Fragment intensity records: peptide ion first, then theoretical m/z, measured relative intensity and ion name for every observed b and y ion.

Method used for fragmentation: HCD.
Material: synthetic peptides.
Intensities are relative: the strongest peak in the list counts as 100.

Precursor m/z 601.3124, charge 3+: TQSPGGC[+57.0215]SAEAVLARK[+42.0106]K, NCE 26
(230.114 m/z, 25) "b2"
(317.146 m/z, 12) "b3"
(544.357 m/z, 1) "y4"
(637.848 m/z, 2) "y11 2+"
(657.441 m/z, 2) "y5"
(666.359 m/z, 3) "y12 2+"
(694.869 m/z, 7) "y13 2+"
(743.396 m/z, 77) "y14 2+"
(786.912 m/z, 100) "y15 2+"
(827.546 m/z, 1) "y7"

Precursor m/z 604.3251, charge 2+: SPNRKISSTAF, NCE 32
(166.086 m/z, 100) "y1"
(185.092 m/z, 27) "b2"
(237.123 m/z, 63) "y2"
(348.711 m/z, 13) "b6 2+"
(392.227 m/z, 24) "b7 2+"
(435.743 m/z, 12) "b8 2+"
(455.236 m/z, 20) "b4"
(486.267 m/z, 43) "b9 2+"
(521.786 m/z, 85) "b10 2+"
(560.809 m/z, 22) "y10 2+"
(583.331 m/z, 30) "b5"
(696.415 m/z, 81) "b6"
(783.447 m/z, 29) "b7"
(870.479 m/z, 31) "b8"
(909.515 m/z, 12) "y8"
(971.527 m/z, 32) "b9"
(1023.558 m/z, 13) "y9"
(1042.564 m/z, 25) "b10"

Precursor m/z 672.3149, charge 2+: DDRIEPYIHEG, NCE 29
(205.082 m/z, 2) "y2"
(231.061 m/z, 1) "b2"
(342.141 m/z, 75) "y3"
(363.674 m/z, 3) "b6 2+"
(387.162 m/z, 4) "b3"
(445.206 m/z, 4) "b7 2+"
(455.225 m/z, 8) "y4"
(500.246 m/z, 1) "b4"
(501.748 m/z, 4) "b8 2+"
(557.288 m/z, 14) "y9 2+"
(570.278 m/z, 74) "b9 2+"
(614.801 m/z, 29) "y10 2+"
(618.288 m/z, 2) "y5"
(629.289 m/z, 23) "b5"
(634.799 m/z, 62) "b10 2+"
(715.341 m/z, 13) "y6"
(726.342 m/z, 2) "b6"
(844.384 m/z, 2) "y7"
(889.405 m/z, 29) "b7"
(1002.489 m/z, 100) "b8"
(1139.548 m/z, 5) "b9"

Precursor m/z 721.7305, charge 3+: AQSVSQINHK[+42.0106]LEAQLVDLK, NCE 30
(147.113 m/z, 15) "y1"
(200.103 m/z, 51) "b2"
(260.197 m/z, 23) "y2"
(287.135 m/z, 13) "b3"
(375.224 m/z, 14) "y3"
(474.292 m/z, 6) "y4"
(587.376 m/z, 6) "y5"
(668.385 m/z, 5) "y11 2+"
(689.360 m/z, 5) "b12 2+"
(715.435 m/z, 3) "y6"
(725.407 m/z, 8) "y12 2+"
(781.949 m/z, 8) "y13 2+"
(786.472 m/z, 8) "y7"
(788.908 m/z, 5) "b14 2+"
(845.978 m/z, 4) "y14 2+"
(889.494 m/z, 44) "y15 2+"
(915.515 m/z, 12) "y8"
(939.028 m/z, 22) "y16 2+"
(982.544 m/z, 100) "y17 2+"
(1028.599 m/z, 9) "y9"
(1198.704 m/z, 5) "y10"
(1335.763 m/z, 3) "y11"
(1377.712 m/z, 3) "b12"
(1449.806 m/z, 5) "y12"

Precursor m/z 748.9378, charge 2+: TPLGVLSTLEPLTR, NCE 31
(175.119 m/z, 5) "y1"
(199.108 m/z, 18) "b2"
(276.167 m/z, 2) "y2"
(312.192 m/z, 18) "b3"
(369.213 m/z, 35) "b4"
(468.282 m/z, 39) "b5"
(486.303 m/z, 38) "y4"
(581.366 m/z, 18) "b6"
(615.346 m/z, 21) "y5"
(668.398 m/z, 4) "b7"
(698.414 m/z, 16) "y13 2+"
(728.430 m/z, 21) "y6"
(769.445 m/z, 1) "b8"
(829.478 m/z, 30) "y7"
(882.529 m/z, 2) "b9"
(916.510 m/z, 90) "y8"
(1011.572 m/z, 7) "b10"
(1029.594 m/z, 100) "y9"
(1128.662 m/z, 18) "y10"
(1185.684 m/z, 54) "y11"
(1298.768 m/z, 19) "y12"

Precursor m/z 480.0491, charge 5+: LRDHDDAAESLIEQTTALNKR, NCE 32
(175.119 m/z, 21) "y1"
(265.674 m/z, 3) "y4 2+"
(301.193 m/z, 10) "y5 2+"
(303.214 m/z, 8) "y2"
(319.156 m/z, 5) "b5 2+"
(351.716 m/z, 16) "y6 2+"
(370.832 m/z, 3) "b10 3+"
(376.670 m/z, 59) "b6 2+"
(385.219 m/z, 3) "b3"
(402.240 m/z, 26) "y7 2+"
(412.188 m/z, 100) "b7 2+"
(417.257 m/z, 23) "y3"
(447.707 m/z, 90) "b8 2+"
(466.270 m/z, 23) "y8 2+"
(512.228 m/z, 72) "b9 2+"
(522.278 m/z, 43) "b4"
(530.341 m/z, 33) "y4"
(530.791 m/z, 56) "y9 2+"
(555.744 m/z, 97) "b10 2+"
(587.333 m/z, 34) "y10 2+"
(601.378 m/z, 39) "y5"
(612.286 m/z, 8) "b11 2+"
(637.305 m/z, 8) "b5"
(687.391 m/z, 2) "y12 2+"
(702.426 m/z, 44) "y6"
(752.332 m/z, 15) "b6"
(803.473 m/z, 49) "y7"
(823.369 m/z, 21) "b7"
(894.406 m/z, 15) "b8"
(931.532 m/z, 11) "y8"
(1023.449 m/z, 7) "b9"
(1060.575 m/z, 5) "y9"
(1110.481 m/z, 7) "b10"
(1223.565 m/z, 3) "b11"

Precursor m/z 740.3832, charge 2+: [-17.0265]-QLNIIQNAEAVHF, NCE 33
(225.123 m/z, 15) "b2"
(303.145 m/z, 52) "y2"
(339.166 m/z, 100) "b3"
(402.214 m/z, 8) "y3"
(452.250 m/z, 33) "b4"
(473.251 m/z, 10) "y4"
(565.334 m/z, 5) "b5"
(602.293 m/z, 5) "y5"
(673.330 m/z, 6) "y6"
(787.373 m/z, 12) "y7"
(878.473 m/z, 2) "b8"
(915.432 m/z, 12) "y8"
(1028.516 m/z, 17) "y9"
(1141.600 m/z, 1) "y10"